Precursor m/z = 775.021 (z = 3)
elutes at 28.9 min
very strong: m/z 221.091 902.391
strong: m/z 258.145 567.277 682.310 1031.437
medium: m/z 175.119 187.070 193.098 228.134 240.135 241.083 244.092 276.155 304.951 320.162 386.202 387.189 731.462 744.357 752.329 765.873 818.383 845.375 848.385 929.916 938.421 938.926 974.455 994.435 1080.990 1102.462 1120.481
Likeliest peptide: YGVQTDRKDASAEGYDYQEK
Probability correct: 99%
Chemical formula: C99H147N27O38; Calculated monoisotopic mass: 2322.0400 Da; Backbone bonds with an ion: 11 of 19; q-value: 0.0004; Protein match: SH3 domain-containing protein (DPMN_053026, A0A9D4CMY5); Organism: Dreissena polymorpha; Measured neutral mass: 2322.041 Da
Fragment assignments: 276.155 y_2+; 567.277 y_4+; 682.310 y_5+; 845.375 y_6+; 902.391 y_7+; 1031.437 y_8+; 1102.462 y_9+; 752.329 y_13++; 938.421 y_16++; 221.091 b_2+; 320.162 b_3+; 258.145 y_2-H2O+; 386.202 y_3-H2O+; 387.189 y_3-NH3+; 929.916 y_16-NH3++; 193.098 a_2+; 187.070 int(DA); 228.134 int(VQ); 938.926 y_16++ 13C

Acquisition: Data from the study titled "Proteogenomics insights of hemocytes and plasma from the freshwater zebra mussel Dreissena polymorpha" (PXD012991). The sample was prepared from Dreissena polymorpha. The sample was digested using trypsin. Instrument: Q Exactive.